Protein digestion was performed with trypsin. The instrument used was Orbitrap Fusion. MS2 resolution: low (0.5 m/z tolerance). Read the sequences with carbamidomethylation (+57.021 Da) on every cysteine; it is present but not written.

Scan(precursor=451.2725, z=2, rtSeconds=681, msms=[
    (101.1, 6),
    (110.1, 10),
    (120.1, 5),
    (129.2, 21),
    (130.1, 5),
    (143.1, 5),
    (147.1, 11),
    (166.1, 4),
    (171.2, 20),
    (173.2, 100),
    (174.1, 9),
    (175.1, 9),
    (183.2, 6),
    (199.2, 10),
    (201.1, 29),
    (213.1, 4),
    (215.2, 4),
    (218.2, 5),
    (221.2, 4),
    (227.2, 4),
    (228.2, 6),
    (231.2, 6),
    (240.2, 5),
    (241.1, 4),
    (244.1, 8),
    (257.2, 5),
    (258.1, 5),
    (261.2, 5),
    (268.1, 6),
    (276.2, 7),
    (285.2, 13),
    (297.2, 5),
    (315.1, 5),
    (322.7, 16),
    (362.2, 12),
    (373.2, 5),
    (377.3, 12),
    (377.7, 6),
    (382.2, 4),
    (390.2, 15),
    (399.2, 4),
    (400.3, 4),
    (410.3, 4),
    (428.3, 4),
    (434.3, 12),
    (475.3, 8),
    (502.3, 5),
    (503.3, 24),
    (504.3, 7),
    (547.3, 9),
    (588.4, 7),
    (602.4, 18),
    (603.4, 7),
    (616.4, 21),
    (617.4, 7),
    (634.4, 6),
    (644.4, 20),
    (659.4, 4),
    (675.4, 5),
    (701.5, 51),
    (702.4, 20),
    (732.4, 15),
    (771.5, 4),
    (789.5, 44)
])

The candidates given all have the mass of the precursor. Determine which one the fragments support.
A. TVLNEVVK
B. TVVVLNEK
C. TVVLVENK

TVVVLNEK, labeled B. The b and y ion matches total 6 for A, 9 for B and 7 for C.

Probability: 99%
Fragment assignments: {"y1-H2O+": 129.2, "y1+": 147.1, "a2+": 173.2, "b2-H2O+": 183.2, "b2+": 201.1, "y2+": 276.2, "y3-NH3+": 373.2, "y3+": 390.2, "b4+": 399.2, "y4+": 503.3, "y4+ isotope": 504.3, "y5+": 602.4, "y5+ isotope": 603.4, "y6+": 701.5, "y6+ isotope": 702.4}